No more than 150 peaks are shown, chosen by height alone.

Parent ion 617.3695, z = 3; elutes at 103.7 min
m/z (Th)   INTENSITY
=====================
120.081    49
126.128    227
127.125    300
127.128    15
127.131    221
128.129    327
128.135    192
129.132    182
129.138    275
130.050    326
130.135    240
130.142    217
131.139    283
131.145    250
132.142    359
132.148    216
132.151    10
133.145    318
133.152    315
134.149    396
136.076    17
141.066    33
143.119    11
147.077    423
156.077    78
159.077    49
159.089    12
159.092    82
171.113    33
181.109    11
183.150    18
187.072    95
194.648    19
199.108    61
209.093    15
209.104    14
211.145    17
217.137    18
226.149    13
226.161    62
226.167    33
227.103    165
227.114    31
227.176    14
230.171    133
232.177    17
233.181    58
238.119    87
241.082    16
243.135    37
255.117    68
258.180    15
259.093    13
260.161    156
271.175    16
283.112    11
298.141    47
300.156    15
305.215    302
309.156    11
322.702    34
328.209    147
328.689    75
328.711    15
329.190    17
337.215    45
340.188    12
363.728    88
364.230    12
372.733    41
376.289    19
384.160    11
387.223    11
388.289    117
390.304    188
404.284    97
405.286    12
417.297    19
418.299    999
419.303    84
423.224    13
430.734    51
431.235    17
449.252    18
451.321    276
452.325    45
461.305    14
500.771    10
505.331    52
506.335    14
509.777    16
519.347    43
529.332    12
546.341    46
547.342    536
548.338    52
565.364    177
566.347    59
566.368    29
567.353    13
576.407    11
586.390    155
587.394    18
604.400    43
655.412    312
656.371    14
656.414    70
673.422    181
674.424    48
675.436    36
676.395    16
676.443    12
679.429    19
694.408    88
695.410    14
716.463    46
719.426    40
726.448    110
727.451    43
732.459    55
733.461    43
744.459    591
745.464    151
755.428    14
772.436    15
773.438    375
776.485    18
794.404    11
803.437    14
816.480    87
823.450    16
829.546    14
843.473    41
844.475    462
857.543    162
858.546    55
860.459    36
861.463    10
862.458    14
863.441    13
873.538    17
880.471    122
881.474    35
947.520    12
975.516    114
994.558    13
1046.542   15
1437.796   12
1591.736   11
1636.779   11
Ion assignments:
- 451.321: y1
- 226.161: y1++
- 565.364: y2
- 694.408: y3
- 823.450: y4
- 880.471: y5
- 418.299: b1
- 586.390: b3
- 673.422: b4
- 744.459: b5
- 857.543: b6
- 548.338: y2-NH3
- 676.395: y3-H2O
- 862.458: y5-H2O
- 863.441: y5-NH3
- 655.412: b4-H2O
- 726.448: b5-H2O
- 390.304: a1
- 716.463: a5
- 829.546: a6
- 300.156: int LGE
- 305.215: intact tag
- 126.128: reporter
- 127.125: reporter
- 127.128: reporter
- 127.131: reporter
- 128.129: reporter
- 128.135: reporter
- 129.132: reporter
- 129.138: reporter
- 130.135: reporter
- 130.142: reporter
- 131.139: reporter
- 131.145: reporter
- 132.142: reporter
- 132.148: reporter
- 132.151: reporter
- 133.145: reporter
- 133.152: reporter
- 134.149: reporter
- 419.303: b1 isotope
- 452.325: y1 isotope
- 566.368: y2 isotope
- 587.394: b3 isotope
- 656.414: b4-H2O isotope
- 674.424: b4 isotope
- 695.410: y3 isotope
- 727.451: b5-H2O isotope
- 745.464: b5 isotope
- 858.546: b6 isotope
- 881.474: y5 isotope
Best match: [+304.2071]-LPASALLGEENK[+304.2071] (near certain)
Elemental formula: C70[13C]14H142N16[15N]4O25
Calculated monoisotopic mass: 1849.0806 Da
Precursor mass error: +3.3 ppm
Intensity explained: 61%
Cleavages seen: 10 of 11
Protein match: Long-chain specific acyl-CoA dehydrogenase, mitochondrial (Acadl, P15650)
Residues: 268-279
Precursor neutral mass: 1849.087 Da
Residues the ladder does not order: P2-A3

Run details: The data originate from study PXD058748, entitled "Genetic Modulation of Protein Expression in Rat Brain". Source organism: Rattus norvegicus. Sample details: material: whole brain. Cleavage enzyme: trypsin. Fragmentation: HCD; instrument: Orbitrap Fusion.